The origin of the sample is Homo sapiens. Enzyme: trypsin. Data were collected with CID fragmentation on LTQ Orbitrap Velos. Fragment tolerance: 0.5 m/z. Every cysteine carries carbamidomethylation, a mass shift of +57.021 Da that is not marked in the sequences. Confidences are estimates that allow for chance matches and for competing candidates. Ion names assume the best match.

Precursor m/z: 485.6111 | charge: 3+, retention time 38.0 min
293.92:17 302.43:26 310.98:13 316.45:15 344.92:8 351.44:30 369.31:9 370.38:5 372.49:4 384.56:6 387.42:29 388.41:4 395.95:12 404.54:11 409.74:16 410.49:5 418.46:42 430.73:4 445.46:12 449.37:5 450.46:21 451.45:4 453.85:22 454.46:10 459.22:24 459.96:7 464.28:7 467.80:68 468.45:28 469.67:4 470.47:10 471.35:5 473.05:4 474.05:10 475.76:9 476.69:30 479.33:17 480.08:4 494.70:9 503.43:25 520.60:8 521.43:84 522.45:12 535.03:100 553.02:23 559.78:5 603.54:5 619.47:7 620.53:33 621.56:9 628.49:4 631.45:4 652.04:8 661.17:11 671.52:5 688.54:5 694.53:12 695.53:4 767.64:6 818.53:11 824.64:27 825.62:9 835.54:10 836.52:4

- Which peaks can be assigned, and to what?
  351.44 -> y3, 450.46 -> y4, 521.43 -> y5, 620.53 -> y6, 310.98 -> y6(2+), 767.64 -> y7, 384.56 -> y7(2+), 824.64 -> y8, 535.03 -> y10(2+), 661.17 -> y12(2+), 387.42 -> b3, 631.45 -> b5, 316.45 -> b5(2+), 688.54 -> b6, 344.92 -> b6(2+), 835.54 -> b7, 418.46 -> b7(2+), 467.80 -> b8(2+), 553.02 -> b10(2+), 369.31 -> b3-H2O or b10(3+), 503.43 -> b9(2+) or y5-H2O, 652.04 -> b12(2+) or y12-H2O(2+), 388.41 -> b3 isotope, 451.45 -> y4 isotope, 522.45 -> y5 isotope, 621.56 -> y6 isotope, 825.62 -> y8 isotope, 836.52 -> b7 isotope

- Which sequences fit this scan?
  K[Label:13C(6)]DHPFGFVAVPTK[Label:13C(6)]
Reliability: 0.99